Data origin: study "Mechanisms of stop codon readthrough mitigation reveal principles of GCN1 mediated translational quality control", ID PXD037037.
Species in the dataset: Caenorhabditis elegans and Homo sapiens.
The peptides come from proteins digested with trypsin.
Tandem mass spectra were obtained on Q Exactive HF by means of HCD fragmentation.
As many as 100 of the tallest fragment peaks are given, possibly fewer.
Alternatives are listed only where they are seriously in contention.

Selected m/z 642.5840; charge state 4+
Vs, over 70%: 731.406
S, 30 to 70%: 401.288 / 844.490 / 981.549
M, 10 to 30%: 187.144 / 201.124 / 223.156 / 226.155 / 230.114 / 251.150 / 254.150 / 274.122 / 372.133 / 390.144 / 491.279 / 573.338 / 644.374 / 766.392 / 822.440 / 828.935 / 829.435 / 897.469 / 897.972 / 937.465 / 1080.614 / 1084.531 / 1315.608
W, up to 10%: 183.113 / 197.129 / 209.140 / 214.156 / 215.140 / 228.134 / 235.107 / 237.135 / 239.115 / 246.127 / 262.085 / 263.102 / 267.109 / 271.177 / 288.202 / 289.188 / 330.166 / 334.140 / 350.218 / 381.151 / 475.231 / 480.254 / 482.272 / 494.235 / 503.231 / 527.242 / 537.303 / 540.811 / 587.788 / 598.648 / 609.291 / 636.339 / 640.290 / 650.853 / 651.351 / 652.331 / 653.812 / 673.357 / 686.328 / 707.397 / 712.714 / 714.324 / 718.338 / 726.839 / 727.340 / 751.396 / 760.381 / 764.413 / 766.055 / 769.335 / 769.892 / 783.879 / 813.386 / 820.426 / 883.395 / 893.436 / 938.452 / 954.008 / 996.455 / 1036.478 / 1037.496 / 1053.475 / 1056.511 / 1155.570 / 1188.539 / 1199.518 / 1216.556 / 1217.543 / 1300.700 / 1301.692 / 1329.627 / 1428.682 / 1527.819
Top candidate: GTIC(+57.02)TQIHENLGYVHLSAGDLLR
Confidence: confident, 99%
Alternatives: n/a
PTMs: carbamidomethylation on C4; Chemical formula: C111H179N33O35S; Precursor error: +4.2 ppm; Share of listed intensity explained: 68%; Bond coverage: 16 of 22; From protein: UMP-CMP kinase 1 (C29F7.3, O17622); Taxon: Caenorhabditis elegans; Order not fixed by the main ion series: G1-I3, T5-Q6, G12-Y13, G19-D20, L22-R23
Labelled peaks:
187.144 int TI-CO
197.129 int TI-H2O
209.140 int VH-CO
215.140 int TI
223.156 int IH-CO
228.134 int NL
230.114 int TQ
237.135 int VH
239.115 int HE-CO
246.127 int IC(+57.02)-CO
251.150 int IH
254.150 b3-H2O
262.085 int C(+57.02)T
267.109 int HE
271.177 y2-NH3
274.122 int IC(+57.02)
288.202 y2
350.218 int VHL
372.133 int C(+57.02)TQ-H2O
381.151 int HEN
390.144 int C(+57.02)TQ
401.288 y3
480.254 int TQIH
482.272 y9-H2O++
491.279 y9++
494.235 int IHEN
503.231 int IC(+57.02)TQ
540.811 y10++
573.338 y5
598.648 y16+++
636.339 y17+++
644.374 y6
650.853 y12++
651.351 y12++ 13C
653.812 b12-H2O++
707.397 y13++
712.714 y19+++
731.406 y7
764.413 y14++
766.055 y20+++
766.392 y20+++ 13C
820.426 y15-NH3++
828.935 y15++
829.435 y15++ 13C
844.490 y8
893.436 b8-H2O
897.469 y16++
897.972 y16++ 13C
954.008 y17++
981.549 y9
1080.614 y10
1300.700 y12
1527.819 y14
Probable second peptide in the scan: TVFDAVDNYLK, 2+, precursor 642.83. Ions: b2 201.124, y4 537.303, y5 652.331, y6 751.396, y7 822.440, y8 937.465, y9 1084.531